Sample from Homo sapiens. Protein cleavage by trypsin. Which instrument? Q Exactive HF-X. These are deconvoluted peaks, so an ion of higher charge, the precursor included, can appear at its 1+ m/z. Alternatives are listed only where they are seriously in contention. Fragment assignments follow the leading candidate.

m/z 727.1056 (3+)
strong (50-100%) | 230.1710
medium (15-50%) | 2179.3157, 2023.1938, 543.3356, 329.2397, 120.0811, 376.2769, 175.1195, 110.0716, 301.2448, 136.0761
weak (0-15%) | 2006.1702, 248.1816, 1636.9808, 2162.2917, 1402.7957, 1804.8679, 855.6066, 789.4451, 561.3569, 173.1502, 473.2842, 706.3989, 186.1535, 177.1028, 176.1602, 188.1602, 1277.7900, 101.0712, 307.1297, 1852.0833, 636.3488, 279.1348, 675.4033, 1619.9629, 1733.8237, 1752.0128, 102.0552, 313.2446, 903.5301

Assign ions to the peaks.
y1 = 376.2769; y3 = 561.3569; y4 = 675.4033; y5 = 789.4451; y10 = 1636.9808; y11 = 1752.0128; b1 = 329.2397; b3 = 543.3356; b4 = 706.3989; b7 = 1277.7900; y10-NH3 = 1619.9629; a1 = 301.2448; precursor = 2179.3157; Q immonium = 101.0712; Y immonium = 136.0761; tag ion = 230.1710

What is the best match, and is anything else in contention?
(tmt)-VVDYLTK(tmt)LNNGQK(tmt)
Estimated confidence: high
Other contenders: nothing close

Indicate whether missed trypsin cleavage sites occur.
Yes; the enzyme missed 1, after K7.

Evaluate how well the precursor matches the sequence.
That is an error of -1.4 ppm, since the calculated m/z is 727.1066.

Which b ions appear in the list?
b1, b3, b4 and b7.

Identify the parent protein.
5'-nucleotidase domain-containing protein 1 (NT5DC1, Q5TFE4), residues 142 to 154.